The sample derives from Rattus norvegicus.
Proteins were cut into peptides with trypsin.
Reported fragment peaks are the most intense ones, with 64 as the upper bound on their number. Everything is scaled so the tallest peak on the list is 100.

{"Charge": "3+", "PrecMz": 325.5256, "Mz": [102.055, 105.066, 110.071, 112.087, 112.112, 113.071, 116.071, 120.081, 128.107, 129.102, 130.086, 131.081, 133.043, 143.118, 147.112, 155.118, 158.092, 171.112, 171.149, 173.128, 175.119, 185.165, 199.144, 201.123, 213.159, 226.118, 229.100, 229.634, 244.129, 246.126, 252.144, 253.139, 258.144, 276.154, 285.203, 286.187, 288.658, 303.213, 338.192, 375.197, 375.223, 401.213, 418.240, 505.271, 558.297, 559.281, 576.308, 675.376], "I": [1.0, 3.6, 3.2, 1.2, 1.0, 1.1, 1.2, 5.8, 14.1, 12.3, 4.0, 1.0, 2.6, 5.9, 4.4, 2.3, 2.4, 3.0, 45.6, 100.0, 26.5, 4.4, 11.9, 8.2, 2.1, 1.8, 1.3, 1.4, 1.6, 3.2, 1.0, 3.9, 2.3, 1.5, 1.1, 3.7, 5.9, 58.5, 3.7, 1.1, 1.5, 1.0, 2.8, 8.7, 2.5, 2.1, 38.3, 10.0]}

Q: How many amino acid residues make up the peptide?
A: Length: 9 residues.

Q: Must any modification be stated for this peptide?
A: No, none.

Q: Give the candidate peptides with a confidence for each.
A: SIVVASDKR
Confidence: very high

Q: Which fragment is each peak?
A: y1 (175.119), y2 (303.213), y3 (418.240), y4 (505.271), y4 2+ (253.139), y5 (576.308), y5 2+ (288.658), y6 (675.376), y6 2+ (338.192), b2 (201.123), y1-NH3 (158.092), y2-H2O (285.203), y2-NH3 (286.187), y3-NH3 (401.213), y5-H2O (558.297), y5-NH3 (559.281), a2 (173.128), internal VA-CO (143.118), internal VA (171.112), internal VV-CO (171.149), internal IV-CO (185.165), internal VV (199.144), internal IV (213.159), internal DK (244.129), internal VAS (258.144), immonium R-NH3 (112.087)